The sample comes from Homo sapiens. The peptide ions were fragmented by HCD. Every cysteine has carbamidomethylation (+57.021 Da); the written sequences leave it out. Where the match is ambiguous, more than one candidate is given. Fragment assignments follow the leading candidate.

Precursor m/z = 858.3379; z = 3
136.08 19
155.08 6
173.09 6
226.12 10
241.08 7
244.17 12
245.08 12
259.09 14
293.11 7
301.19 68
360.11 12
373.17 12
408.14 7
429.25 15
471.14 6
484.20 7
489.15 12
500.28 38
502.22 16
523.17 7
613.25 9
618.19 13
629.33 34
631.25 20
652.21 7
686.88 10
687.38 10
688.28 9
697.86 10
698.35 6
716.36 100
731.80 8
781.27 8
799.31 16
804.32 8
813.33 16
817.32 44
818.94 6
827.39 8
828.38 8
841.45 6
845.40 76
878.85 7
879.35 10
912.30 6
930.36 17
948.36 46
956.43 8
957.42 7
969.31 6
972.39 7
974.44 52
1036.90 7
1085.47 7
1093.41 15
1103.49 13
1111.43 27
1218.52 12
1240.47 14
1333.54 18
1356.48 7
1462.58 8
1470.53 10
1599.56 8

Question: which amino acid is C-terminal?
That is lysine (K).

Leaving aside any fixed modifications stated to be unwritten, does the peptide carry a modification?
The answer is no.

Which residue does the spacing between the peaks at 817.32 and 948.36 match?
Observed 131.04, residue mass 131.04, matched to methionine (M).

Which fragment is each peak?
244.17 → y2 +PK
301.19 → y3 +G
429.25 → y4 +Q
500.28 → y5 +A
629.33 → y6 +E
716.36 → y7 +S
845.40 → y8 +E
974.44 → y9 +E
1103.49 → y10 +E
1218.52 → y11 +D
1333.54 → y12 +D
1462.58 → y13 +E
731.80 → y13(2+)
813.33 → y14(2+) +Y
878.85 → y15(2+) +M
173.09 → b2 +AT
373.17 → b4 +AE
502.22 → b5 +E
631.25 → b6 +E
688.28 → b7 +G
817.32 → b8 +E
948.36 → b9 +M
1111.43 → b10 +Y
1240.47 → b11 +E
1470.53 → b13 +DD
1599.56 → b14 +E
698.35 → y7-H2O
827.39 → y8-H2O
828.38 → y8-NH3
956.43 → y9-H2O
957.42 → y9-NH3
1085.47 → y10-H2O
804.32 → y14-H2O(2+)
155.08 → b2-H2O
226.12 → b3-H2O
484.20 → b5-H2O
613.25 → b6-H2O
799.31 → b8-H2O
930.36 → b9-H2O
1093.41 → b10-H2O
241.08 → internal-EE-H2O
245.08 → internal-ED
259.09 → internal-EE
293.11 → internal-YE
360.11 → internal-EDD
408.14 → internal-YED
489.15 → internal-EDDE
523.17 → internal-YEDD
136.08 → Imm-Y
879.35 → y15(2+)+i

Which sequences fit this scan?
ATAEEEGEMYEDDEEESEAQGPK
Probability correct: 0.99